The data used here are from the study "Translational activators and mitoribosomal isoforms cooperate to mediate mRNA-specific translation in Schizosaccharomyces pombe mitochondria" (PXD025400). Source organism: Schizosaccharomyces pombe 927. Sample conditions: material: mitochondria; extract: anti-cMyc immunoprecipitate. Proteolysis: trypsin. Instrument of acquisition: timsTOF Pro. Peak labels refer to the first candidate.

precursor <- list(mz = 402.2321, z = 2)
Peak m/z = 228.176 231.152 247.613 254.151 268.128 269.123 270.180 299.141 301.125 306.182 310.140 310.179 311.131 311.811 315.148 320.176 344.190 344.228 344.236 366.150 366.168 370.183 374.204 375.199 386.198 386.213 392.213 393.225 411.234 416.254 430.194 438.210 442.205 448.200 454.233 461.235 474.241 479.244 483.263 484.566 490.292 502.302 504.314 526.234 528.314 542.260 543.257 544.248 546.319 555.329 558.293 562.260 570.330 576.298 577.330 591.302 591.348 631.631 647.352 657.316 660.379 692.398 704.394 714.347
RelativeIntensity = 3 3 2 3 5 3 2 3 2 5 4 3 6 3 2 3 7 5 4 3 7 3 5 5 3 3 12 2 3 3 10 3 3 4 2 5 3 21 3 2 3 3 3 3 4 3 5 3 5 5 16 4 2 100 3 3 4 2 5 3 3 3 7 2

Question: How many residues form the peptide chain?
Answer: Number of residues: 8.

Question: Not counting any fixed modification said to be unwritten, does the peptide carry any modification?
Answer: Modifications to report: none.

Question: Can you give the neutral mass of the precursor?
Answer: Taking the proton mass 1.00728 off the m/z and then multiplying by 2 gives 802.450 Da.

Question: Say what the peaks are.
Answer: y4 at 392.213 | y5 at 479.244 | y6 at 576.298 | y7 at 704.394 | y4-18 at 374.204 | y5-18 at 461.235 | y6-18 at 558.293 | y7-17^2+ at 344.190 | b7-18^2+ at 320.176 | p-18^2+ at 393.225 | PSSGT internal at 430.194

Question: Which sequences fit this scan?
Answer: VKPSSGTK (95%)

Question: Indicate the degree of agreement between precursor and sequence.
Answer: Using the theoretical m/z of 402.2347, one obtains an error of -6.5 ppm.

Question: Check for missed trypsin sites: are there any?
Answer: Missed sites: 0.

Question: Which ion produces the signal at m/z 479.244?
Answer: The peak at m/z 479.244 comes from y5, that is, the last 5 residues (SSGTK), charge 1+.

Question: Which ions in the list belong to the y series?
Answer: y4, y5, y6 and y7.